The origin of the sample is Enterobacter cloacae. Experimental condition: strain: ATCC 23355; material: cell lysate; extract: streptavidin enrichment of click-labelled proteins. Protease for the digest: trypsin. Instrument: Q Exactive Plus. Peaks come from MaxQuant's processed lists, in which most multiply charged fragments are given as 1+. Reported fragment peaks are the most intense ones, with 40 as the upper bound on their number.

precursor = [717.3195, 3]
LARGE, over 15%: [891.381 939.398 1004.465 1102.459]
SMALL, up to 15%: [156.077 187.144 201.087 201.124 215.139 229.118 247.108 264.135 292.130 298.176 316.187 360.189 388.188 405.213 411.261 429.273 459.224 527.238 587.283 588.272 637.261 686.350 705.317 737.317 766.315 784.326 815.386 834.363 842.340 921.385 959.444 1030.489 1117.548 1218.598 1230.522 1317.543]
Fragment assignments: y1 at 156.077 | int AE at 201.087 | int EV-CO at 201.124 | int EV at 229.118 | a2 at 264.135 | b2 at 292.130 | b3-NH3 at 388.188 | b3 at 405.213 | b4-NH3 at 459.224 | y4 at 527.238 | b5-H2O at 587.283 | b5-NH3 at 588.272 | int PGEEHS at 637.261 | b6-H2O at 686.350 | b7-H2O at 815.386 | y7 at 842.340 | y8-H2O at 921.385 | y8 at 939.398 | b9-H2O at 959.444 | b10-H2O at 1030.489 | y9 at 1102.459 | y11 at 1230.522 | y12 at 1317.543
ID: QYIAEVESGAYPGEEHSFH (prob. 99%)
Mass error: -1.0 ppm; Organism: Enterobacter cloacae; Precursor neutral mass: 2148.937 Da; Residues whose order the peaks leave open: Q1-Y2, A4-E7, G9-A10, G13-E15, H16-F18